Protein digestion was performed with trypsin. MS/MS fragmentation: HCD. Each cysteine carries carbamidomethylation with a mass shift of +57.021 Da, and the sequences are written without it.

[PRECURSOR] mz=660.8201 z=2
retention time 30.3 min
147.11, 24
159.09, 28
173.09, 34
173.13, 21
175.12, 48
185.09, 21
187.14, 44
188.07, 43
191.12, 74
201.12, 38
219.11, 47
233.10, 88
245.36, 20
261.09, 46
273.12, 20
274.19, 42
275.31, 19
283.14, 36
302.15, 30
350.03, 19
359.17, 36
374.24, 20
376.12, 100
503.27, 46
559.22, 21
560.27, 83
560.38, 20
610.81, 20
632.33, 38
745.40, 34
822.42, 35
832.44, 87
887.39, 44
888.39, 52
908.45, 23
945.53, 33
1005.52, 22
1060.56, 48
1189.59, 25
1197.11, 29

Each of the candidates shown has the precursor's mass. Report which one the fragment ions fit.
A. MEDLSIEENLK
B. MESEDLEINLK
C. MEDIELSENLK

Candidate A. A count of matched b and y ions gives 10 for A, 5 for B and 8 for C.

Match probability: 99%
Assignments:
  147.11 y1
  374.24 y3
  632.33 y5
  745.40 y6
  832.44 y7
  945.53 y8
  1060.56 y9
  1189.59 y10
  261.09 b2
  376.12 b3
  233.10 a2